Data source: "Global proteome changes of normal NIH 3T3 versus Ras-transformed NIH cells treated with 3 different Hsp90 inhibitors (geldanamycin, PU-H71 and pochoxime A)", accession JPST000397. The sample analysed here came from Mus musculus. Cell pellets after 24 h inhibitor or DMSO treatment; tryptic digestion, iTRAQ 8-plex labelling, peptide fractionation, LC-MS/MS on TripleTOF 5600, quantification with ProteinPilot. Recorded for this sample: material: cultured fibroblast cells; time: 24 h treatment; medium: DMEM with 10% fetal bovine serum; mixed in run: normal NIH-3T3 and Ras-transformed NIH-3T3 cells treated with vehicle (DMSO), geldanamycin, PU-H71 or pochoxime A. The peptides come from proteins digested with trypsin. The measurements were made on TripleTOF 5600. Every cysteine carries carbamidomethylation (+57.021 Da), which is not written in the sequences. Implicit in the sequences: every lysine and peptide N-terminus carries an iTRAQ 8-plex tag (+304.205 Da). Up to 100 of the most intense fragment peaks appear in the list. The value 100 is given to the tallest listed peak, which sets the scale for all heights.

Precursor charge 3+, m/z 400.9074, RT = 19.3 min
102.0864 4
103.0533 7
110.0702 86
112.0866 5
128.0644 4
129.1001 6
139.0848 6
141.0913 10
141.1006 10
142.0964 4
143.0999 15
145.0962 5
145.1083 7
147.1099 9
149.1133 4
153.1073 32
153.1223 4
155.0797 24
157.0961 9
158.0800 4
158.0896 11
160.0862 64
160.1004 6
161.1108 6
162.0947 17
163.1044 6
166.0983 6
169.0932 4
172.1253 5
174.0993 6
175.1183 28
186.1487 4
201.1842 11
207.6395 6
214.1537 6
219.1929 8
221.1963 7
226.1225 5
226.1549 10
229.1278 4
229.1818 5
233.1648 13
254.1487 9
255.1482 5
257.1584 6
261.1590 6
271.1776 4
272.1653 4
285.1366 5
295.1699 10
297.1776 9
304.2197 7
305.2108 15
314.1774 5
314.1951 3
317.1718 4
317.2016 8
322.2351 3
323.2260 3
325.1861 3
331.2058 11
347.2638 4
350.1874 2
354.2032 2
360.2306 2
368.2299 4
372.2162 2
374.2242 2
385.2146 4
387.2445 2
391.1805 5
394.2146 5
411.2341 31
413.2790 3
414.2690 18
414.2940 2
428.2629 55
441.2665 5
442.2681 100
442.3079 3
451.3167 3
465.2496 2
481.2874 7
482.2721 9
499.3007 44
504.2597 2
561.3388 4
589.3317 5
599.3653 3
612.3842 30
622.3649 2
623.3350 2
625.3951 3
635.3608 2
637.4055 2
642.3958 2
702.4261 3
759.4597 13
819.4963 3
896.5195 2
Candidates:
* HFLAPGVR (almost certain)
PTMs: only the fixed ones
Monoisotopic mass: 1199.7082 Da
Precursor mass error: -6.5 ppm
Share of listed intensity explained: 55%
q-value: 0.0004
Residues whose order the peaks leave open: G6-V7
Peak annotations:
ion	m/z
imm H	110.0702
imm R-NH3	112.0866
int PG	155.0797
int GV	157.0961
y1-NH3	158.0896
y1	175.1183
int FL-CO	233.1648
int PGV	254.1487
y2-NH3	257.1584
int FL	261.1590
b2^2	295.1699
intact tag	305.2108
y3-NH3	314.1774
int APGV	325.1861
y3	331.2058
y4-NH3	411.2341
a1	414.2690
y4	428.2629
b1	442.2681
y5-NH3	482.2721
y5	499.3007
a2	561.3388
b2	589.3317
y6	612.3842
b3	702.4261
y7	759.4597